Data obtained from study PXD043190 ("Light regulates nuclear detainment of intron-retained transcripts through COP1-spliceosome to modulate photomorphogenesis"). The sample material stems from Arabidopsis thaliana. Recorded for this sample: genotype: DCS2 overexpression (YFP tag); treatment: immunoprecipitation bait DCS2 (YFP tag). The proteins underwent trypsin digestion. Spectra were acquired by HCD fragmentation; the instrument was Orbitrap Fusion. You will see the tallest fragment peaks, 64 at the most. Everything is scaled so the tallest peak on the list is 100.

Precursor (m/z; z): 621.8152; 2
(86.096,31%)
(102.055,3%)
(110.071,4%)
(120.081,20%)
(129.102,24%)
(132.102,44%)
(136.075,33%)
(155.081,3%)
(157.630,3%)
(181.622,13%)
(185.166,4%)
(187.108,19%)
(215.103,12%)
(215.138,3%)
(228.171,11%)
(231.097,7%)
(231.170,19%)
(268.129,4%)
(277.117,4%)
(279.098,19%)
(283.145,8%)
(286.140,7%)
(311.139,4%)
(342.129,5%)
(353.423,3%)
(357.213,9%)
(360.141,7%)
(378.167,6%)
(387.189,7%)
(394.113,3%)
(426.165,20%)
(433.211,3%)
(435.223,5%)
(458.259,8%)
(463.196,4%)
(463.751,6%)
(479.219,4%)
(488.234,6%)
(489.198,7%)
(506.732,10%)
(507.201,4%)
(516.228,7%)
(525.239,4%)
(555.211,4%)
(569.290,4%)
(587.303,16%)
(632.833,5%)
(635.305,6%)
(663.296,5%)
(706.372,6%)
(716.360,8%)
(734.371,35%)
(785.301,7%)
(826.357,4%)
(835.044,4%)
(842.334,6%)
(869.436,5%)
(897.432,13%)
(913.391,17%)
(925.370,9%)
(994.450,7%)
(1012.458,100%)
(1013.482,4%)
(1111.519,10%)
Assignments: 86.096 -> imm. L/I, 102.055 -> imm. E, 120.081 -> imm. F, 132.102 -> y_1+, 136.075 -> imm. Y, 187.108 -> DV-CO internal, 215.103 -> DV internal, 228.171 -> b_2+, 231.097 -> ET internal, 231.170 -> y_2+, 277.117 -> EF internal, 279.098 -> YD internal, 283.145 -> FY-CO internal, 311.139 -> FY internal, 342.129 -> ETE-H2O internal, 357.213 -> b_3+, 360.141 -> ETE internal, 378.167 -> TEF internal, 426.165 -> FYD internal, 458.259 -> b_4+, 488.234 -> KETE internal, 506.732 -> b_8++, 555.211 -> EFYD internal, 569.290 -> b_5-H2O+, 587.303 -> b_5+, 706.372 -> a_6+, 716.360 -> b_6-H2O+, 734.371 -> b_6+, 869.436 -> a_7+, 897.432 -> b_7+, 994.450 -> b_8-H2O+, 1012.458 -> b_8+, 1111.519 -> b_9+
ID: VKETEFYDVL
Conf.: 99%
Close rivals: none
Formula: C58H87N11O19
Calculated monoisotopic mass: 1241.6180 Da
Bond coverage: 8 of 9
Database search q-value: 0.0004
Source protein: DNAJ heat shock N-terminal domain-containing protein (At1g21080, F4HWD5)
Protein's organism: Arabidopsis thaliana
Measured neutral mass: 1241.616 Da
Cleavage: one end was not made by the enzyme
Stretches of unproven order: V1-K2